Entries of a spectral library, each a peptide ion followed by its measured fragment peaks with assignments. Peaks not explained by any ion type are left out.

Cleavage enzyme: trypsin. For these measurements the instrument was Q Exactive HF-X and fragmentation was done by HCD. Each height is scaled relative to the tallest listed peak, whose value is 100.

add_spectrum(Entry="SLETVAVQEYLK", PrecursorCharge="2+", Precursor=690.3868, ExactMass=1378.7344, ions=[(102.057,6,"Imm-E"),(129.104,9,"y1-H2O"),(130.088,7,"y1-NH3"),(136.077,7,"Imm-Y"),(143.120,3,"internal VA-CO"),(147.115,12,"y1"),(171.115,4,"internal VA"),(173.131,100,"a2"),(201.126,63,"b2"),(213.090,14,"internal ET-H2O"),(228.136,3,"internal VQ"),(231.101,7,"internal ET"),(243.137,3,"internal LE"),(258.112,5,"internal QE"),(260.200,7,"y2"),(312.160,9,"b3-H2O"),(330.170,18,"b3"),(357.181,3,"internal VQE"),(413.208,23,"b4-H2O"),(421.177,4,"internal QEY"),(423.266,11,"y3"),(428.217,6,"internal AVQE"),(431.219,11,"b4"),(512.279,10,"b5-H2O"),(552.311,10,"y4"),(583.316,4,"b6-H2O"),(662.361,4,"y5-H2O"),(663.344,7,"y5-NH3"),(680.370,19,"y5"),(779.440,25,"y6"),(833.459,3,"y7-NH3"),(850.477,69,"y7"),(949.546,25,"y8"),(1050.596,29,"y9"),(1161.626,6,"y10-H2O"),(1179.640,19,"y10")])
Assignment confidence: 0.99

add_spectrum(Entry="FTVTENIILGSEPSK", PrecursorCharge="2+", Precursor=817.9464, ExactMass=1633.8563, ions=[(120.083,38,"Imm-F"),(129.104,36,"y1-H2O"),(130.088,9,"y1-NH3"),(147.115,24,"y1"),(173.131,23,"internal TV-CO"),(183.115,10,"internal TV-H2O"),(199.183,12,"internal II-CO"),(201.126,100,"internal TV"),(217.084,12,"internal SE"),(221.131,44,"a2"),(227.178,10,"internal II"),(228.138,13,"internal NI"),(231.117,60,"b2-H2O"),(234.148,11,"y2"),(249.127,55,"b2"),(330.184,47,"b3-H2O"),(331.203,79,"y3"),(348.193,40,"b3"),(431.235,15,"b4-H2O"),(442.231,10,"y4-H2O"),(449.246,11,"b4"),(458.233,12,"internal TENI"),(460.246,11,"y4"),(547.280,16,"y5"),(560.277,10,"b5-H2O"),(604.301,82,"y6"),(699.376,17,"y7-H2O"),(717.387,68,"y7"),(805.422,12,"b7"),(809.435,11,"p-NH3²⁺"),(830.472,90,"y8"),(943.566,23,"y9"),(1057.600,56,"y10"),(1186.648,31,"y11"),(1287.696,66,"y12"),(1386.769,21,"y13")])
Assignment confidence: 0.99